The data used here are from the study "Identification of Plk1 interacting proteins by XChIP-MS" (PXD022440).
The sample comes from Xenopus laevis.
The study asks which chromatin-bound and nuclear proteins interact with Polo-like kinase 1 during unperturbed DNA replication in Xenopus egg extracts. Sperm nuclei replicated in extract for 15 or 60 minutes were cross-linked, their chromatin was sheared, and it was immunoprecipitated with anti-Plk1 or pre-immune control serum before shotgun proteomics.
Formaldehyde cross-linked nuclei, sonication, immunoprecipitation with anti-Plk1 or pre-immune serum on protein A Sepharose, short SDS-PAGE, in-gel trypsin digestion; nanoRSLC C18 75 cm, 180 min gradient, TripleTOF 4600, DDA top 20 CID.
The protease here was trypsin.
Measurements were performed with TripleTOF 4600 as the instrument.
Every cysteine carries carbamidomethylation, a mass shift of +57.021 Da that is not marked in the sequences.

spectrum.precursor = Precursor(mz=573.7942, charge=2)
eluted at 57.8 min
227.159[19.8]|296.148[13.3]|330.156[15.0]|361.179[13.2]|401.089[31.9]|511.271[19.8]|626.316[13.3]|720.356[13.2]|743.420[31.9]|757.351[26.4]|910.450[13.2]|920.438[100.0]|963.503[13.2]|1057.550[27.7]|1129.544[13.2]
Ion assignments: 361.179 [y(3) +ADR], 757.351 [y(8)], 920.438 [y(9) +Y], 511.271 [y(5)-H2O]
Top candidate: LLYGGNPAADR
Estimated confidence: 0.90
PTMs: none; Precursor mass error: -7.9 ppm; Explained intensity: 44%; Cleavages seen: 3 of 10; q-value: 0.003; Residues whose order the peaks leave open: G4-A8, A9-R11